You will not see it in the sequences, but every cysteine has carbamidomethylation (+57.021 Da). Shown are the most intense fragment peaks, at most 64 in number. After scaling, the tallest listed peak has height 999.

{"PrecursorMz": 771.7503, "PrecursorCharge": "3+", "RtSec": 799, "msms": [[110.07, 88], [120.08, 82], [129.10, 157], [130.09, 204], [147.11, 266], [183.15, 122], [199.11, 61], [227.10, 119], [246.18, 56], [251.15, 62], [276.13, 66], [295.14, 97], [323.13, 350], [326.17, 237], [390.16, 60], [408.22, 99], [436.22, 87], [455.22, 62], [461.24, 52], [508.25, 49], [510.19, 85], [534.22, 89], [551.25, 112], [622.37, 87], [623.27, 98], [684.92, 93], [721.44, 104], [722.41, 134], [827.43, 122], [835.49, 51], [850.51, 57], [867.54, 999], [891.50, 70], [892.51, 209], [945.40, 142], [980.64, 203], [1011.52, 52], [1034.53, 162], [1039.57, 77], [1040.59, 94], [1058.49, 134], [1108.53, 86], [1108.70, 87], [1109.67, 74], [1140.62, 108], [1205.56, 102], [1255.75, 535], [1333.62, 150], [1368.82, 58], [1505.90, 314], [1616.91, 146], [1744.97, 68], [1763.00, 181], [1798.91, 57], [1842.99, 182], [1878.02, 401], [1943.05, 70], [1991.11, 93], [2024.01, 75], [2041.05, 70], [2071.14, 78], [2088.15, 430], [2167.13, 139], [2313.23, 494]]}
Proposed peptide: (pyro)-QNPLDEQHIFQLPVRPTAVK
Assignment confidence: 99%
PTMs: cyclisation to pyroglutamate on the N-terminus
Monoisotopic mass: 2312.2277 Da
Precursor mass error: +0.6 ppm
Share of listed intensity explained: 76%
Bonds covered: 13 of 19
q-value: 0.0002
Measured neutral mass: 2312.229 Da
Annotation: 147.11 [y1] | 246.18 [y2] | 867.54 [y8] | 1255.75 [y11] | 1368.82 [y12] | 684.92 [y12 2+] | 1505.90 [y13] | 1763.00 [y15] | 1878.02 [y16] | 1991.11 [y17] | 2088.15 [y18] | 323.13 [b3] | 436.22 [b4] | 551.25 [b5] | 945.40 [b8] | 1058.49 [b9] | 1205.56 [b10] | 1333.62 [b11] | 1798.91 [b15] | 1034.53 [b18 2+] | 2167.13 [b19] | 129.10 [y1-H2O] | 130.09 [y1-NH3] | 850.51 [y8-NH3] | 1616.91 [y14-NH3] | 1744.97 [y15-H2O] | 2071.14 [y18-NH3] | 534.22 [b5-NH3] | 295.14 [a3] | 408.22 [a4] | 2313.23 [prec] | 199.11 [int PT] | 251.15 [int HI] | 276.13 [int FQ] | 326.17 [int PLD] | 455.22 [int PLDE] | 508.25 [int EQHI] | 510.19 [int DEQH] | 622.37 [int PVRPTA] | 110.07 [imm. H] | 120.08 [imm. F]

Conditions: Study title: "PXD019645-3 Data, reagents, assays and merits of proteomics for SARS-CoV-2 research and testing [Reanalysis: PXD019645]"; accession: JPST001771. Experimental condition: material: cells. The protease used was trypsin. Instrument | Orbitrap Fusion Lumos.